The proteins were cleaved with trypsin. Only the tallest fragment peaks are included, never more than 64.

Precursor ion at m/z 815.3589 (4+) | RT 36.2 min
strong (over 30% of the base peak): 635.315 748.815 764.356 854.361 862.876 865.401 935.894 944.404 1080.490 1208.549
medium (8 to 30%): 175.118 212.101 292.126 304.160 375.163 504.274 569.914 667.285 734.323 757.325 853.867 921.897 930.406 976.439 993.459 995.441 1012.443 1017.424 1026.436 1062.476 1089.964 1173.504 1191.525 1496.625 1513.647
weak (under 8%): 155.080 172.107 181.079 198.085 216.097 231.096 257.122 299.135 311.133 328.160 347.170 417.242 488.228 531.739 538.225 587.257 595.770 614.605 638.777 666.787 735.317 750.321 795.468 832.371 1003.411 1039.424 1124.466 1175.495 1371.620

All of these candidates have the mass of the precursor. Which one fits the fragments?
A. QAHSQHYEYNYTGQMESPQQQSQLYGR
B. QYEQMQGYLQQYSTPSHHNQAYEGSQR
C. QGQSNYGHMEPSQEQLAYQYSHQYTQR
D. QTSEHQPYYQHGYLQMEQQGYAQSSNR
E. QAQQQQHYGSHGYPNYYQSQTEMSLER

Answer: E (QAQQQQHYGSHGYPNYYQSQTEMSLER). b and y ions with a match: 3 for A, 3 for B, 3 for C, 4 for D and 17 for E.

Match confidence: 0.99
Peak assignments: 172.107 [a2], 175.118 [y1], 198.085 [int QS-H2O], 212.101 [int PN], 216.097 [int QS], 231.096 [int TE], 257.122 [int QQ], 292.126 [int YQ], 304.160 [y2], 311.133 [b3-NH3], 328.160 [b3], 375.163 [int YPN], 417.242 [y3], 488.228 [y8-H2O++], 504.274 [y4], 531.739 [y9-H2O++], 538.225 [int YPNY], 595.770 [y10-H2O++], 635.315 [y5], 638.777 [b11-NH3++], 666.787 [b12-H2O++], 667.285 [b12-NH3++], 748.815 [b13-NH3++], 757.325 [b13++], 764.356 [y6], 853.867 [b15-H2O++], 854.361 [b15-NH3++], 862.876 [b15++], 865.401 [y7], 935.894 [b16-NH3++], 944.404 [b16++], 976.439 [y8-NH3], 993.459 [y8], 1017.424 [b17-NH3++], 1062.476 [y9-H2O], 1080.490 [y9], 1089.964 [b18++], 1124.466 [b19-H2O++], 1191.525 [y10-NH3], 1208.549 [y10], 1371.620 [y11], 1496.625 [b13-NH3], 1513.647 [b13]